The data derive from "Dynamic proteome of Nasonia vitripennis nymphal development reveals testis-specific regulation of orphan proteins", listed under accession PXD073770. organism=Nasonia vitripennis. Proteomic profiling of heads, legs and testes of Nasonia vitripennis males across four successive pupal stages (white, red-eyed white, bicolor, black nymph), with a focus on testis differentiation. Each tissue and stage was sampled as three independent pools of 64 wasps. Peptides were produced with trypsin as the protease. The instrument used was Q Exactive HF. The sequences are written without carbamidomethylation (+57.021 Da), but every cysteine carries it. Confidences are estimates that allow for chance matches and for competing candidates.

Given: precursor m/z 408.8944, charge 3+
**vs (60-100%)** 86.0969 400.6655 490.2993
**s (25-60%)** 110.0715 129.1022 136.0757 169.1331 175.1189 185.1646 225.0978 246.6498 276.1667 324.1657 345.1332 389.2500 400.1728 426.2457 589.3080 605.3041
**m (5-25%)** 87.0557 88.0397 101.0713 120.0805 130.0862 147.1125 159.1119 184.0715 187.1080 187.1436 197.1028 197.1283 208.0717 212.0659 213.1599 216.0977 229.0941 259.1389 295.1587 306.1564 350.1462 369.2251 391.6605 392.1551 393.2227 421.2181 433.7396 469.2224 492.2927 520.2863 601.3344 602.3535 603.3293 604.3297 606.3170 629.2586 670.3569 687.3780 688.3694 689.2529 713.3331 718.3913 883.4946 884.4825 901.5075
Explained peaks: 175.1189 [y_1 +R], 276.1667 [y_2 +T], 389.2500 [y_3 +I], 490.2993 [y_4 +T], 901.5075 [y_8], 187.1080 [b_2 +VS], 324.1657 [b_3 +H], 421.2181 [b_4 +P], 520.2863 [b_5 +V], 259.1389 [y_2-NH3], 601.3344 [y_5-NH3], 687.3780 [y_6-H2O], 883.4946 [y_8-H2O], 884.4825 [y_8-NH3], 306.1564 [b_3-H2O], 589.3080 [b_6-H2O], 295.1587 [b_6-H2O(2+)], 159.1119 [a_2], 393.2227 [a_4], 492.2927 [a_5], 169.1331 [int PV-CO], 197.1028 [int SH-CO], 197.1283 [int PV], 216.0977 [int SQ], 225.0978 [int SH], 86.0969 [immonium L/I], 101.0713 [immonium Q], 110.0715 [immonium H]
First choice: VSHPVSQTITR (confidence 99%)
Elemental formula: C52H89N17O17 | Error: -0.7 ppm | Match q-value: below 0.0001 | Protein match: Transcriptional activator protein Pur-beta (100117729, A0A7M7H5A8) | Residues: 144-154 | Species: Nasonia vitripennis | Neutral mass: 1223.661 Da | Order not fixed by the main ion series: V1-S2, S6-Q7